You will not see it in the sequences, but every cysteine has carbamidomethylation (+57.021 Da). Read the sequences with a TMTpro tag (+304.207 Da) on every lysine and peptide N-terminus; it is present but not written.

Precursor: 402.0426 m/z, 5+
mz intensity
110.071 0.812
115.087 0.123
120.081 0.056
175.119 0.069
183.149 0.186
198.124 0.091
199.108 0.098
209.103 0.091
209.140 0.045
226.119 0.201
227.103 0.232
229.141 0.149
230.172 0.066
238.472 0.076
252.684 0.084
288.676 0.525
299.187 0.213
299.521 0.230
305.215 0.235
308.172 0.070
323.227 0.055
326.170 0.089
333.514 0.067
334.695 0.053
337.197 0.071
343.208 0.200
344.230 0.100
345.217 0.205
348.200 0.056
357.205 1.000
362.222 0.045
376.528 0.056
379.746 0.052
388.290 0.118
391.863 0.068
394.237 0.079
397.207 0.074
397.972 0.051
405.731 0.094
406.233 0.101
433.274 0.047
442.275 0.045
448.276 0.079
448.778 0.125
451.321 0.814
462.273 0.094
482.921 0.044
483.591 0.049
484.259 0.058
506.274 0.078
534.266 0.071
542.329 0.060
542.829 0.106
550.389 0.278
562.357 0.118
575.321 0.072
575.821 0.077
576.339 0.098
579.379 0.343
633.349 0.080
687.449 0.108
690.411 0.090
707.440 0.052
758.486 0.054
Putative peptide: RDHPLPEVAHVK 0.99
Modified residues: only the fixed ones
Formula: C78[13C]14H150N22[15N]4O23
Calculated mass: 2005.1718 Da
Mass error: +2.4 ppm
Bonds covered: 9 of 11
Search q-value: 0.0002
Protein: Cytochrome c oxidase subunit 4 isoform 1, mitochondrial (COX4I1, P13073)
Protein's organism: Homo sapiens
Neutral mass: 2005.177 Da
Order not shown by the fragments: R1-D2, P6-E7
Ions assigned: 451.321 = y1, 550.389 = y2, 687.449 = y3, 344.230 = y3²⁺, 758.486 = y4, 379.746 = y4²⁺, 542.329 = y7²⁺, 576.339 = b2, 288.676 = b2²⁺, 357.205 = b3²⁺, 238.472 = b3³⁺, 405.731 = b4²⁺, 462.273 = b5²⁺, 575.321 = b7²⁺, 348.200 = b3-H2O²⁺, 199.108 = PE-CO internal, 209.103 = AH internal, 227.103 = PE internal, 308.172 = VAH internal, 326.170 = PEV internal, 397.207 = PEVA internal, 534.266 = PEVAH internal, 110.071 = imm H, 305.215 = whole tag, 575.821 = b7²⁺ isotope

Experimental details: Organism: Homo sapiens. Sample details: material: cells. Proteins were subjected to digestion with trypsin. MS2 fragmentation method: HCD.